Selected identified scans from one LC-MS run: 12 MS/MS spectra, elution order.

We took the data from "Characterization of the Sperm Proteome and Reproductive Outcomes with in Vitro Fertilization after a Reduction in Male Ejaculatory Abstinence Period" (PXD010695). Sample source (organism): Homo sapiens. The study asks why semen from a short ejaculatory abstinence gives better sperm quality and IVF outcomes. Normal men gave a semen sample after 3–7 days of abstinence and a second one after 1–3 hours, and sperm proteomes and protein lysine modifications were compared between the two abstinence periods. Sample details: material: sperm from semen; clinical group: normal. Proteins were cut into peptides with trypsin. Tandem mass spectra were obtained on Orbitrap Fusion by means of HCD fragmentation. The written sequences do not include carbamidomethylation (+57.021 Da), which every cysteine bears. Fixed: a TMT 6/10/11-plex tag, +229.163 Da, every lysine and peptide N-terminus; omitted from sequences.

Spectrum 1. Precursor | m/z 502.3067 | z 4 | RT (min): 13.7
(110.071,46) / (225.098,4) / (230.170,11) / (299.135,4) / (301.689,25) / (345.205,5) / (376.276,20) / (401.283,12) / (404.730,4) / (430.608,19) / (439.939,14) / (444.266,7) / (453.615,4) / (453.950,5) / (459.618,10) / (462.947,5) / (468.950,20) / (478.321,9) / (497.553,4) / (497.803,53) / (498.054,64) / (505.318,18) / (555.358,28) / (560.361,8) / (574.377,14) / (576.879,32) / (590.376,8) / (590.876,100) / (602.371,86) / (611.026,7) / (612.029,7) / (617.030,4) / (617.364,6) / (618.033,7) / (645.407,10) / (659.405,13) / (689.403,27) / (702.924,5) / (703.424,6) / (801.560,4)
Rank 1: TLKPGPGAHSPEK
Confidence: near certain
Modified residues: only the fixed ones; Molecular formula: C82[13C]12H155N20[15N]3O24
Peaks accounted for:
590.876: b8++
602.371: y3+
498.054: prec-NH3++++
497.803: prec-H2O++++
110.071: H immonium
555.358: b7++
689.403: y4+
301.689: y3++
468.950: b10+++
376.276: y1+
505.318: y2+
439.939: b9+++
659.405: b9++
401.283: b3++
230.170: intact tag
478.321: b5++
703.424: b10++ 13C
345.205: y4++
702.924: b10++
404.730: y5-H2O++
801.560: b3+
225.098: int(HS)

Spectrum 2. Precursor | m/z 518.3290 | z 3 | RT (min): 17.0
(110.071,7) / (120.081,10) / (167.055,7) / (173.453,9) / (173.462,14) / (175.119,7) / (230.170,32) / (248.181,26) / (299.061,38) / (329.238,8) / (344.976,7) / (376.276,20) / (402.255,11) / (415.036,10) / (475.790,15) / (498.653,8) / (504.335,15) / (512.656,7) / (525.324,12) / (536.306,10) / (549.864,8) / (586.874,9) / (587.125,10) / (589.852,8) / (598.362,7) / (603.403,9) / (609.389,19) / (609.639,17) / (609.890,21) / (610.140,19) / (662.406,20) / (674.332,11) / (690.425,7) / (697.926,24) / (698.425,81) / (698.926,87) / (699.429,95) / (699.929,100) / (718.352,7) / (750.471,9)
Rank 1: SKEFVQK
Confidence: near certain
Modified residues: only the fixed ones; Molecular formula: C63[13C]12H124N13[15N]3O18
Peaks accounted for:
230.170: intact tag
609.890: y6-H2O++
376.276: y1+
504.335: y2+
475.790: b4++
525.324: b5++
402.255: b3++
120.081: F immonium
750.471: y4+
603.403: y3+
512.656: prec-NH3+++

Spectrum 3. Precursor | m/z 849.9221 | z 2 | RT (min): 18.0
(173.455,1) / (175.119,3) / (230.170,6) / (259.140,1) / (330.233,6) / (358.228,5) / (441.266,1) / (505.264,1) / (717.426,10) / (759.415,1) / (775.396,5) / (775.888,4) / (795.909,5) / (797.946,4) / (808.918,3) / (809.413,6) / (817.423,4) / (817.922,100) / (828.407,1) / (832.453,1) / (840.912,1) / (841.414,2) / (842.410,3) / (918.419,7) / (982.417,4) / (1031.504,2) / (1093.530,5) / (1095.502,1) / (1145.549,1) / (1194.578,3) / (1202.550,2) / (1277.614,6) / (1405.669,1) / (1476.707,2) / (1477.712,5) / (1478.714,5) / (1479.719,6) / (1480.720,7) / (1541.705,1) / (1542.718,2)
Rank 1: QM[+15.9949]TCTDINTLTR
Confidence: near certain
Modified residues: oxidation on M2; Molecular formula: C65[13C]4H120N19[15N]O25S2
Peaks accounted for:
817.922: prec-CH4SO++
717.426: y6+
918.419: b6-CH4SO+
330.233: a1+
1277.614: y11-CH4SO+
230.170: intact tag
358.228: b1+
1093.530: y9+
982.417: b6+
175.119: y1+
1194.578: y10+
1031.504: b7-CH4SO+
841.414: prec-NH3++
832.453: y7+
840.912: prec-H2O++
1145.549: b8-CH4SO+
1405.669: b10-H2O+
441.266: b2-CH4SO+
259.140: y2-NH3+
1095.502: b7+
505.264: b2+

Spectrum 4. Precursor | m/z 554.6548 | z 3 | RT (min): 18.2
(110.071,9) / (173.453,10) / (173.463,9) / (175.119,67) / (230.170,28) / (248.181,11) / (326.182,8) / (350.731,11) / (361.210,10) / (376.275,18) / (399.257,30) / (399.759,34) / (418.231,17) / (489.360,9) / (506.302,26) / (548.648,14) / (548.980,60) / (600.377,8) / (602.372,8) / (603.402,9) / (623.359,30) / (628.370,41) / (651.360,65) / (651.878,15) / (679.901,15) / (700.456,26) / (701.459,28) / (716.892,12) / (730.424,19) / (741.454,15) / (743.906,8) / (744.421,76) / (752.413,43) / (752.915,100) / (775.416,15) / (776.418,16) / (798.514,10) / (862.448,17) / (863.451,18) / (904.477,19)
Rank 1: MGPLINRPHLER
Confidence: near certain
Modified residues: only the fixed ones; Molecular formula: C70[13C]4H125N22[15N]O18S
Peaks accounted for:
744.421: b11++
175.119: y1+
651.360: y5+
548.980: prec-NH3+++
628.370: b4+
623.359: b9++
230.170: intact tag
506.302: b7++
904.477: y7-NH3+
418.231: b2+
741.454: b5+
679.901: b10++
548.648: prec-H2O+++
361.210: b1+
110.071: H immonium
326.182: y5++
600.377: a4+
Likely also present: VSGSSQSPPNLK (3+, m/z 553.66): y1+ 376.275, y2+ 489.360, y3+ 603.402, y4+ 700.456, b6+ 775.416, b7+ 862.448

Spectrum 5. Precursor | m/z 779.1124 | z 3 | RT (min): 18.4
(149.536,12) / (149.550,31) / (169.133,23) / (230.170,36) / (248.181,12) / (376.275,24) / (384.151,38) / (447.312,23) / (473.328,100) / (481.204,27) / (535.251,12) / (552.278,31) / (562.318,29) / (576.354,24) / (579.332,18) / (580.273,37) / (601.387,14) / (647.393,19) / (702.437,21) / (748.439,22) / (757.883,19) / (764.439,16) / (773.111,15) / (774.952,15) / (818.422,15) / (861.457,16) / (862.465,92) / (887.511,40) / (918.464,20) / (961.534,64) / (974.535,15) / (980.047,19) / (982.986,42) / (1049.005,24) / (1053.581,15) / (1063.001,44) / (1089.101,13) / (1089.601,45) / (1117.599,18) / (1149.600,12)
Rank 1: FGGAPAGPAGTGKTETTK
Confidence: very likely
Modified residues: only the fixed ones; Molecular formula: C95[13C]12H174N23[15N]3O31
Peaks accounted for:
887.511: y14++
230.170: intact tag
562.318: b4+
376.275: y1+
980.047: y17++
764.439: b13++
773.111: prec-H2O+++
774.952: y11++

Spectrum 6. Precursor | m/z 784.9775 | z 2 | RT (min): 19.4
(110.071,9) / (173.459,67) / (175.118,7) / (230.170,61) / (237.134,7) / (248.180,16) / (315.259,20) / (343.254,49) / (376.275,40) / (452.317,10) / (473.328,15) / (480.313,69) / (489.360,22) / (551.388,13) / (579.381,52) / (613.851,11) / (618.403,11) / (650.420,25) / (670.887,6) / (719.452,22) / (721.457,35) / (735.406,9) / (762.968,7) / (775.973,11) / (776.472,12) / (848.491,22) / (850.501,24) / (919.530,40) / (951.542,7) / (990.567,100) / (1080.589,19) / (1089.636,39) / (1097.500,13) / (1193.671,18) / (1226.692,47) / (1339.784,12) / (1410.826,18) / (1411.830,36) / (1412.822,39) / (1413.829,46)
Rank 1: LHVAAETEIK
Confidence: near certain
Modified residues: only the fixed ones; Molecular formula: C65[13C]8H123N15[15N]2O20
Peaks accounted for:
990.567: y7+
480.313: b2+
230.170: intact tag
579.381: b3+
343.254: b1+
1226.692: y9+
919.530: y6+
376.275: y1+
1089.636: y8+
721.457: b5+
650.420: b4+
850.501: b6+
489.360: y2+
719.452: y4+
848.491: y5+
315.259: a1+
1080.589: b8+
1193.671: b9+
551.388: a3+
776.472: prec-H2O++ 13C
618.403: y3+
775.973: prec-H2O++
613.851: y9++
452.317: a2+
110.071: H immonium
237.134: int(HV)
951.542: b7+

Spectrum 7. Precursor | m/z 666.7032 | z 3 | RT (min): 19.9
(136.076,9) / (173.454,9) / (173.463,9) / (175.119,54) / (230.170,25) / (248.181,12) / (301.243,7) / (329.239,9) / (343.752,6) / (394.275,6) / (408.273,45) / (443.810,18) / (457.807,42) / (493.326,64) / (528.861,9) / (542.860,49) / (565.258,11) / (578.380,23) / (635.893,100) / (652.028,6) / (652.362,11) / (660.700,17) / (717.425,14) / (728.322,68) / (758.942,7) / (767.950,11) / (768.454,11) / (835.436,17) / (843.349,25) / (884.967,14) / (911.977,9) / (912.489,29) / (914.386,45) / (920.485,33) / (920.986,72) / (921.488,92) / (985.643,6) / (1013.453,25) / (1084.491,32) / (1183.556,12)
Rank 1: VKEVAVADYTSSDR
Confidence: near certain
Modified residues: only the fixed ones; Molecular formula: C81[13C]8H146N20[15N]2O29
Peaks accounted for:
635.893: b8++
728.322: y6+
493.326: b5++
175.119: y1+
542.860: b6++
914.386: y8+
408.273: b3++
457.807: b4++
1084.491: y10+
912.489: b13++
230.170: intact tag
1013.453: y9+
843.349: y7+
578.380: b7++
660.700: prec-H2O+++
835.436: y13++
717.425: b9++
1183.556: y11+
565.258: y5+
768.454: b10++ 13C
767.950: b10++
329.239: b1+
136.076: Y immonium
301.243: a1+
758.942: b10-H2O++
985.643: b5+
343.752: b2++

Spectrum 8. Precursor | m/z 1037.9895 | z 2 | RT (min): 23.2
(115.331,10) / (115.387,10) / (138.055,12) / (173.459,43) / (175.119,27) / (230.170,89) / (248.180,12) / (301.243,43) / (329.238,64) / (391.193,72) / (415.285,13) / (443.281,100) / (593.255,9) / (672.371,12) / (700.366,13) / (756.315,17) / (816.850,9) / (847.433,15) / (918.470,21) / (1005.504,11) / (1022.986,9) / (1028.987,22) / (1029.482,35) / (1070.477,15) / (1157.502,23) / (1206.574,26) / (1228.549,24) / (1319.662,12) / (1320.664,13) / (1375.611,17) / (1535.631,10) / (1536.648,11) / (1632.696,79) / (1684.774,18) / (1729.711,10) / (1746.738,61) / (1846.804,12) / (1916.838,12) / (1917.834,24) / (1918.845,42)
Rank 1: VNPCFASSNIYSDSER
Confidence: near certain
Modified residues: only the fixed ones; Molecular formula: C85[13C]4H136N23[15N]O31S
Peaks accounted for:
443.281: b2+
230.170: intact tag
1632.696: y14+
391.193: y3+
329.238: b1+
1746.738: y15+
301.243: a1+
1029.482: prec-NH3++
175.119: y1+
1206.574: b9+
1228.549: y11+
1157.502: y10+
1028.987: prec-H2O++
918.470: b6+
1684.774: b13+
756.315: y6+
1375.611: y12+
847.433: b5+
1070.477: y9+
700.366: b4+
415.285: a2+
1320.664: b10+ 13C
672.371: a4+
1319.662: b10+
1005.504: b7+
1535.631: y13+
1729.711: y15-NH3+
593.255: y5+
816.850: y14++

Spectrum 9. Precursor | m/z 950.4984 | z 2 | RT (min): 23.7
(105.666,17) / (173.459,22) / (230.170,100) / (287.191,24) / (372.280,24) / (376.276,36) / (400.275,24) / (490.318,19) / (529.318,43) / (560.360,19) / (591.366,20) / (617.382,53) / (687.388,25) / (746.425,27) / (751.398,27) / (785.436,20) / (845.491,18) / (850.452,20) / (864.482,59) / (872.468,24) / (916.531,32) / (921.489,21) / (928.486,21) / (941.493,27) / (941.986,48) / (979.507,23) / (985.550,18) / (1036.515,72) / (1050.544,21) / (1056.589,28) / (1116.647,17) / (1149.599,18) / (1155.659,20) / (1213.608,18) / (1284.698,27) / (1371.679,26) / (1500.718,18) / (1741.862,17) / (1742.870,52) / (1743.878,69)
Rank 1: GIEGTYADLCTNK
Confidence: near certain
Modified residues: only the fixed ones; Molecular formula: C76[13C]8H136N18[15N]2O27S
Peaks accounted for:
230.170: intact tag
1036.515: b8+
864.482: y5+
941.986: prec-NH3++
529.318: b3+
376.276: y1+
941.493: prec-H2O++
751.398: y4+
1371.679: y10+
687.388: b5+
372.280: a2+
287.191: b1+
400.275: b2+
979.507: y6+
921.489: b7+
1050.544: y7+
591.366: y3+
850.452: b6+
490.318: y2+
1149.599: b9+
1213.608: y8+
1500.718: y11+

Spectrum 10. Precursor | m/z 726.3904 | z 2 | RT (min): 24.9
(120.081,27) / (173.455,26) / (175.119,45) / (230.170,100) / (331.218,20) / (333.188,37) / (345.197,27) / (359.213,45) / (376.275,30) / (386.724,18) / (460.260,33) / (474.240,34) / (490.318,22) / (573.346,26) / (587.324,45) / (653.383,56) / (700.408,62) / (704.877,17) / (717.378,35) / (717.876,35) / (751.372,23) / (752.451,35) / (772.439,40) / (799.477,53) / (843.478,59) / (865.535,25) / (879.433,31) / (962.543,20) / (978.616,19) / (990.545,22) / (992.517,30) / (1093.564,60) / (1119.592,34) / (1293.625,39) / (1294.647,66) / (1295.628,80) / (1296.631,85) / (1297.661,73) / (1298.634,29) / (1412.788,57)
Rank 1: ETIQAAFESAR
Confidence: near certain
Modified residues: only the fixed ones; Molecular formula: C60[13C]4H103N16[15N]O21
Peaks accounted for:
230.170: intact tag
1093.564: y10+
843.478: b6+
175.119: y1+
359.213: b1+
772.439: b5+
333.188: y3+
717.876: prec-NH3++
717.378: prec-H2O++
1119.592: b8+
460.260: b2+
879.433: y8+
992.517: y9+
120.081: F immonium
573.346: b3+
751.372: y7+
990.545: b7+
331.218: a1+

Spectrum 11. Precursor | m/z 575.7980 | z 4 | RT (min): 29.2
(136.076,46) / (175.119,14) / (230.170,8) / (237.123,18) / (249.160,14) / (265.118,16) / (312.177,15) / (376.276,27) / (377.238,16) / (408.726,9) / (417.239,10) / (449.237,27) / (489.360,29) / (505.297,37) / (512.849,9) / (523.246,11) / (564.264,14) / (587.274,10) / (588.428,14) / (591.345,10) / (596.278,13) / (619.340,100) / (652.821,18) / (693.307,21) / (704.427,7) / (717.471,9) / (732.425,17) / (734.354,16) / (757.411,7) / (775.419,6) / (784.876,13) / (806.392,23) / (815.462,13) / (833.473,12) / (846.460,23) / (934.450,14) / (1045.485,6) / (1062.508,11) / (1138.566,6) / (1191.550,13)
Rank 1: FQNLTYLEQQLEDHHR
Confidence: near certain
Modified residues: only the fixed ones; Molecular formula: C99[13C]4H155N28[15N]O31
Peaks accounted for:
619.340: b3+
136.076: Y immonium
505.297: b2+
449.237: y3+
806.392: y6+
693.307: y5+
652.821: y10++
237.123: int(TY-CO)
732.425: b4+
734.354: y11++
377.238: b1+
265.118: int(TY)
312.177: y2+
934.450: y7+
564.264: y4+
175.119: y1+
815.462: b5-H2O+
1191.550: y9+
784.876: y12++
596.278: y9++
833.473: b5+
1062.508: y8+
523.246: y8-NH3++
591.345: a3+
587.274: y9-H2O++
230.170: intact tag
704.427: a4+
1045.485: y8-NH3+

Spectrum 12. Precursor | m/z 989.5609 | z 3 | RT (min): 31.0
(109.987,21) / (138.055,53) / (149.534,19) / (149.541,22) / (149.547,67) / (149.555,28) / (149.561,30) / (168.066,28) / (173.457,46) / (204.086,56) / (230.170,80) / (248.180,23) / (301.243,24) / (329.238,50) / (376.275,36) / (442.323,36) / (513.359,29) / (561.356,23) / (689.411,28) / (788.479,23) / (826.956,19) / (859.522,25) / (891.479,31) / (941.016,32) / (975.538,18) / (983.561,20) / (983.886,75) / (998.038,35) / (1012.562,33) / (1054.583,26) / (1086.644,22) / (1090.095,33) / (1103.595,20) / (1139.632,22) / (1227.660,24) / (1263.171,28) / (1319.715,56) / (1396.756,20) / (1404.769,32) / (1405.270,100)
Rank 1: VIATFTCSGEKEVNLAVQNAK
Confidence: near certain
Modified residues: only the fixed ones; Molecular formula: C122[13C]12H223N30[15N]3O39S
Peaks accounted for:
230.170: intact tag
983.886: prec-NH3+++
1319.715: y20++
329.238: b1+
376.275: y1+
442.323: b2+
998.038: b14++
1090.095: b16++
941.016: b13++
891.479: b12++
513.359: b3+
689.411: y4+
1263.171: y19++
1054.583: b15++
859.522: y6+
1227.660: y18++
301.243: a1+
788.479: y5+
561.356: y3+
1139.632: b17++
1086.644: y8+
1103.595: y16++
983.561: prec-H2O+++
826.956: b11++